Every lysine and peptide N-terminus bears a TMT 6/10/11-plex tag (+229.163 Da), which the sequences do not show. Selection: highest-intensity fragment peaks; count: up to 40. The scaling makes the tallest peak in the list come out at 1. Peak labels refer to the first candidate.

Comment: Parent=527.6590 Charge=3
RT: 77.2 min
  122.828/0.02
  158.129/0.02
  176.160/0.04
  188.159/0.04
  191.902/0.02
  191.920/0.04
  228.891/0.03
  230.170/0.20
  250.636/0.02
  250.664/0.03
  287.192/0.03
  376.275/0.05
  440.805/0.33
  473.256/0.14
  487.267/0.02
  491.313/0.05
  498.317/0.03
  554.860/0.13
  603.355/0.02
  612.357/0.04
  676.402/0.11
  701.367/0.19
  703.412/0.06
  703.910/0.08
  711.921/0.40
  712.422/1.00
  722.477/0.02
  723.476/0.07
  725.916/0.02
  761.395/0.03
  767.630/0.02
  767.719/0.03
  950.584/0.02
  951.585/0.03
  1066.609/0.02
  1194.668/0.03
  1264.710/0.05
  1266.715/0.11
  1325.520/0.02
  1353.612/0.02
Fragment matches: 376.28 (y(1) +K), 440.81 (y(3)(2+) +FK), 498.32 (y(4)(2+) +D), 554.86 (y(5)(2+) +L), 287.19 (b(1) +G), 473.26 (b(3) +AD), 701.37 (b(5) +LD), 603.36 (b(7)(2+) +FK), 230.17 (tag ion)
Best candidate: GADLDFKK [99%]
Elemental formula: C64[13C]12H124N13[15N]3O19
Precursor error: +0.6 ppm
Matched intensity: 31%
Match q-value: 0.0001

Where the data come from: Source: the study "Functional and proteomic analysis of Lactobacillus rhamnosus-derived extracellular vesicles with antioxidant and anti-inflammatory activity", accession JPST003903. The sample material stems from Lacticaseibacillus rhamnosus. Sample details: strain: BS-Pro-8 (KCTC 15876BP); material: bacterial vesicles (extracellular vesicles and cell-derived vesicles, pooled); method: TMT 6-plex, nano-LC C18, Orbitrap Exploris 480; tmt channels: extracellular vesicles and cell-derived vesicles. Protease used: trypsin. Note that fragmentation was by HCD.